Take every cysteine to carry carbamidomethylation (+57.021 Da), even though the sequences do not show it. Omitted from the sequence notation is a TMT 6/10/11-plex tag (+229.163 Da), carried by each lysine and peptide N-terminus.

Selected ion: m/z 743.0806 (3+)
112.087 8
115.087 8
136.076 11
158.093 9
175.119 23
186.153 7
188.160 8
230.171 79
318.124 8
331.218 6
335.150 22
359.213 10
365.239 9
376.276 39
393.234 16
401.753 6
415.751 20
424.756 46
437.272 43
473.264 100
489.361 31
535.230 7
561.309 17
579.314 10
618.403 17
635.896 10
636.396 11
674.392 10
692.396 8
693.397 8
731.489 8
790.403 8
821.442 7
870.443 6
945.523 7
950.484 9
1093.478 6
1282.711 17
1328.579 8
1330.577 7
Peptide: ETTIRDTGEYTLELK
Probability correct: 0.99
Mods: only the fixed ones
Precursor mass error: +2.3 ppm
Intensity explained: 55%
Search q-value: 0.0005
Protein's organism: Mus musculus
Fragment assignments:
* 112.087 = R-NH3 immonium
* 136.076 = Y immonium
* 230.171 = tag ion
* 331.218 = a1
* 359.213 = b1
* 376.276 = y1
* 415.751 = b5++
* 473.264 = b6++
* 489.361 = y2
* 561.309 = b3
* 618.403 = y3
* 674.392 = b4
* 731.489 = y4
* 945.523 = b6
* 1282.711 = y9

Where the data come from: Sample from Mus musculus. The sample: strain: C57BL/6 background; material: tibialis anterior muscle; health: mixed: healthy and Duchenne muscular dystrophy models; time: 16 weeks of age; multiplexed genotypes: wild type, mdx, mdx52 (3 mice each); fraction: IEF fraction 34. The digesting enzyme was trypsin. The peptide ions were fragmented by HCD; the mass spectrometer was Q Exactive.